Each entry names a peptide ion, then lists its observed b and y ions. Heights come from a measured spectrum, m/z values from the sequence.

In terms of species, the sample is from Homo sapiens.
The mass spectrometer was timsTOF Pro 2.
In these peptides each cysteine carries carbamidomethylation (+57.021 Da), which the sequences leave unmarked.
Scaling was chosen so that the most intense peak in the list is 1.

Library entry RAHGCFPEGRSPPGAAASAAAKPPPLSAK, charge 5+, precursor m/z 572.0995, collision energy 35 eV
pic 291.632 / 0.653 b5^2+
pic 306.689 / 0.509 y6^2+
pic 355.216 / 0.595 y7^2+
pic 365.166 / 0.432 b6^2+
pic 365.204 / 0.270 b3
pic 418.266 / 0.293 y4
pic 422.226 / 0.419 b4
pic 515.319 / 0.496 y5
pic 582.257 / 0.369 b5
pic 612.372 / 0.401 y6
pic 628.291 / 1.000 b11^2+
pic 709.424 / 0.721 y7
pic 729.325 / 0.469 b6
pic 753.855 / 0.185 b14^2+
pic 789.373 / 0.329 b15^2+
pic 824.892 / 0.216 b16^2+
pic 837.519 / 0.585 y8
pic 860.410 / 0.284 b17^2+
pic 903.926 / 0.302 b18^2+
pic 908.556 / 0.658 y9
pic 955.420 / 0.144 b8
pic 1050.631 / 0.698 y11
pic 1168.543 / 0.171 b10
pic 1255.575 / 0.284 b11

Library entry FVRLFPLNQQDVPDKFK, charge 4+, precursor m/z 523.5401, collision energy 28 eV
pic 294.181 / 0.517 y2
pic 317.682 / 0.438 y5^2+
pic 380.729 / 0.949 b6^2+
pic 403.245 / 0.624 b3
pic 422.276 / 0.607 y3
pic 494.292 / 0.646 b8^2+
pic 516.329 / 0.399 b4
pic 537.303 / 0.191 y4
pic 558.322 / 0.753 b9^2+
pic 609.809 / 0.264 y10^2+
pic 634.356 / 0.174 y5
pic 663.398 / 1.000 b5
pic 666.351 / 0.758 y11^2+
pic 714.878 / 0.511 y12^2+
pic 733.424 / 0.433 y6
pic 848.451 / 0.348 y7
pic 873.535 / 0.416 b7
pic 976.510 / 0.438 y8
pic 987.577 / 0.219 b8
pic 1104.568 / 0.371 y9

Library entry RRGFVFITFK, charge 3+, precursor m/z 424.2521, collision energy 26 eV
pic 294.181 / 0.428 y2
pic 308.688 / 0.667 b5^2+
pic 382.222 / 0.856 b6^2+
pic 395.229 / 1.000 y3
pic 438.764 / 0.483 b7^2+
pic 489.288 / 0.687 b8^2+
pic 508.313 / 0.418 y4
pic 517.299 / 0.478 b4
pic 562.822 / 0.597 b9^2+
pic 616.368 / 0.492 b5
pic 655.381 / 0.348 y5
pic 763.436 / 0.453 b6
pic 977.568 / 0.214 b8

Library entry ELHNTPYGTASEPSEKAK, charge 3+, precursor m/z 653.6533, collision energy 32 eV
pic 330.190 / 1.000 y6^2+
pic 346.245 / 0.526 y3
pic 380.193 / 0.585 b3
pic 473.746 / 0.625 y9^2+
pic 475.287 / 0.357 y4
pic 494.236 / 0.316 b4
pic 507.238 / 0.696 b9^2+
pic 524.269 / 0.678 y10^2+
pic 542.757 / 0.374 b10^2+
pic 552.780 / 1.000 y11^2+
pic 562.320 / 0.591 y5
pic 595.283 / 0.591 b5
pic 634.312 / 0.579 y12^2+
pic 659.372 / 0.889 y6
pic 682.838 / 0.795 y13^2+
pic 692.336 / 0.521 b6
pic 699.320 / 0.836 b13^2+
pic 733.362 / 0.275 y14^2+
pic 788.415 / 0.631 y7
pic 790.384 / 0.526 y15^2+
pic 855.400 / 0.257 b7
pic 858.913 / 0.708 y16^2+
pic 875.447 / 0.625 y8
pic 912.421 / 0.573 b8
pic 946.484 / 0.672 y9
pic 1013.469 / 0.404 b9
pic 1047.532 / 0.474 y10
pic 1084.506 / 0.374 b10
pic 1104.553 / 0.287 y11
pic 1300.580 / 0.363 b12

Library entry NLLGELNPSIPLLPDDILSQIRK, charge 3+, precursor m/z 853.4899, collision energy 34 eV
pic 228.134 / 0.400 b2
pic 341.218 / 0.290 b3
pic 398.240 / 0.510 b4
pic 527.282 / 1.000 b5
pic 592.835 / 0.071 y10^2+
pic 631.389 / 0.298 y5
pic 640.366 / 0.278 b6
pic 754.409 / 0.357 b7
pic 754.446 / 0.392 y13^2+
pic 810.988 / 0.471 y14^2+
pic 854.504 / 0.467 y15^2+
pic 903.030 / 0.494 y16^2+
pic 938.494 / 0.290 b9
pic 960.052 / 0.404 y17^2+
pic 1016.594 / 0.267 y18^2+
pic 1051.578 / 0.333 b10
pic 1081.115 / 0.400 y19^2+
pic 1109.626 / 0.376 y20^2+
pic 1166.168 / 0.353 y21^2+
pic 1261.715 / 0.157 b12
pic 1507.884 / 0.239 y13

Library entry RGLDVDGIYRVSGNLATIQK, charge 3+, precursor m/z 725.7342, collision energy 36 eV
pic 327.214 / 0.459 b3
pic 388.255 / 0.788 y3
pic 413.725 / 0.452 b8^2+
pic 442.241 / 0.733 b4
pic 489.303 / 0.644 y4
pic 541.309 / 0.760 b5
pic 560.340 / 0.884 y5
pic 573.307 / 0.945 b10^2+
pic 593.849 / 0.644 y11^2+
pic 656.336 / 0.815 b6
pic 666.357 / 0.438 b12^2+
pic 673.424 / 0.541 y6
pic 713.358 / 0.692 b7
pic 751.889 / 1.000 b14^2+
pic 760.433 / 0.418 y14^2+
pic 808.431 / 0.630 b15^2+
pic 843.950 / 0.609 b16^2+
pic 844.489 / 0.493 y8
pic 867.481 / 0.726 y16^2+
pic 894.474 / 0.658 b17^2+
pic 931.521 / 0.356 y9
pic 951.016 / 0.740 b18^2+
pic 1010.047 / 0.596 y19^2+
pic 1015.045 / 0.404 b19^2+
pic 1030.589 / 0.425 y10
pic 1502.771 / 0.349 b14

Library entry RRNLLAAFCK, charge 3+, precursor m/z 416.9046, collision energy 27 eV
pic 214.130 / 1.000 b3^2+
pic 270.672 / 0.975 b4^2+
pic 307.143 / 0.652 y2
pic 327.214 / 0.689 b5^2+
pic 362.732 / 0.689 b6^2+
pic 398.251 / 0.863 b7^2+
pic 427.252 / 0.453 b3
pic 454.212 / 0.646 y3
pic 471.785 / 0.919 b8^2+
pic 525.249 / 0.292 y4
pic 551.801 / 0.056 b9^2+
pic 596.286 / 0.491 y5
pic 653.421 / 0.957 b5
pic 724.458 / 0.584 b6
pic 795.495 / 0.633 b7

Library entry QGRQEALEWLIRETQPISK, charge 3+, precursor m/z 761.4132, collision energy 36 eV
pic 234.145 / 0.413 y2
pic 444.282 / 1.000 y4
pic 456.730 / 0.438 b8^2+
pic 479.769 / 0.417 y8^2+
pic 549.770 / 0.392 b9^2+
pic 592.854 / 0.504 y10^2+
pic 599.290 / 0.479 b5
pic 670.327 / 0.350 b6
pic 685.893 / 0.400 y11^2+
pic 750.414 / 0.704 y12^2+
pic 783.411 / 0.208 b7
pic 802.430 / 0.250 y7
pic 855.950 / 0.350 b14^2+
pic 912.453 / 0.446 b8
pic 919.979 / 0.408 b15^2+
pic 958.532 / 0.050 y8
pic 971.026 / 0.454 y16^2+
pic 1025.047 / 0.517 b17^2+
pic 1068.563 / 0.242 b18^2+
pic 1071.616 / 0.242 y9
pic 1077.587 / 0.208 y18^2+

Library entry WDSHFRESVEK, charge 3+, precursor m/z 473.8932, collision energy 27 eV
pic 276.155 / 0.328 y2
pic 375.224 / 0.499 y3
pic 415.191 / 0.361 b6^2+
pic 447.738 / 0.449 y7^2+
pic 462.256 / 0.290 y4
pic 479.712 / 0.334 b7^2+
pic 516.267 / 0.437 y8^2+
pic 523.228 / 0.176 b8^2+
pic 559.783 / 0.930 y9^2+
pic 572.762 / 0.449 b9^2+
pic 591.298 / 0.261 y5
pic 617.297 / 1.000 y10^2+
pic 637.283 / 0.346 b10^2+
pic 673.273 / 0.062 b5
pic 747.400 / 0.284 y6
pic 894.468 / 0.583 y7
pic 958.417 / 0.170 b7
pic 1031.527 / 0.173 y8
pic 1118.559 / 0.126 y9
pic 1144.517 / 0.144 b9

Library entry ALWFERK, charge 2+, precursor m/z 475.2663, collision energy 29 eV
pic 303.214 / 0.046 y2
pic 371.208 / 0.260 b3
pic 432.257 / 0.694 y3
pic 579.325 / 1.000 y4
pic 647.319 / 0.352 b5
pic 765.404 / 0.247 y5
pic 803.420 / 0.269 b6
pic 878.488 / 0.397 y6

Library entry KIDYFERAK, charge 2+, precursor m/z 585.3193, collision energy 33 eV
pic 242.186 / 0.447 b2
pic 357.213 / 0.591 b3
pic 374.251 / 0.466 y3
pic 503.294 / 0.534 y4
pic 650.362 / 0.351 y5
pic 667.345 / 0.322 b5
pic 796.388 / 0.284 b6
pic 813.425 / 0.351 y6
pic 928.452 / 0.885 y7
pic 952.489 / 0.216 b7
pic 1023.526 / 0.289 b8
pic 1041.536 / 1.000 y8

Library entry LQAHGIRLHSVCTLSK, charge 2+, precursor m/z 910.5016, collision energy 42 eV
pic 448.277 / 0.712 y4
pic 450.246 / 0.896 b4
pic 608.307 / 0.874 y5
pic 794.408 / 0.678 y7
pic 1026.596 / 1.000 b9
pic 1044.551 / 0.736 y9